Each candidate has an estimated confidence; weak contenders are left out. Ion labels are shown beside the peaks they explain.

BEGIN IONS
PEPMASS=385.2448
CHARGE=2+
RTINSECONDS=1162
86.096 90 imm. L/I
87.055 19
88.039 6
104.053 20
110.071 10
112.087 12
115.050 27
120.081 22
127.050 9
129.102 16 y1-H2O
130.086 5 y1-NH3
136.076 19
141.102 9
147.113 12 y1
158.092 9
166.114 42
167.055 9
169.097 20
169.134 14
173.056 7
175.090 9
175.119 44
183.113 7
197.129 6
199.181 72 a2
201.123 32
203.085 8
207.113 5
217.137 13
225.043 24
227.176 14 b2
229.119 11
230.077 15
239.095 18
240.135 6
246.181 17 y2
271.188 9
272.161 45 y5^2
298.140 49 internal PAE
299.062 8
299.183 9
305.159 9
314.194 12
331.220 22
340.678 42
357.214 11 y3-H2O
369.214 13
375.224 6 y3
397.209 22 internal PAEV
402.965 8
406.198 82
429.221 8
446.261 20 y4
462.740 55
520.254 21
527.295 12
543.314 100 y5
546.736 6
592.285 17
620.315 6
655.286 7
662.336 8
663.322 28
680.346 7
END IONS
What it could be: {"LLPAEVK": "99%"}
PTMs: none
Formula: C36H64N8O10
Calculated mass: 768.4745 Da
Intensity explained: 36%
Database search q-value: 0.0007
Protein match: Protein Wiz (WIZ, O95785)
Position in protein: 1364-1370
Taxon: Homo sapiens
Neutral mass: 768.475 Da
Order taken from the database: none

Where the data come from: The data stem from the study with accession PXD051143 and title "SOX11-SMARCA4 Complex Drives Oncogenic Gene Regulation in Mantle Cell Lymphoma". The sample was taken from Homo sapiens. Recorded for this sample: strain: JVM2; material: nuclear protein extract; genotype: BioID2 only (control); treatment: doxycycline 0.1 ug/mL and biotin 50 uM; time: 24 h; extract: streptavidin pull-down of biotinylated proteins. Proteins were cut into peptides with trypsin. Spectra were recorded on Orbitrap Fusion Lumos using HCD fragmentation.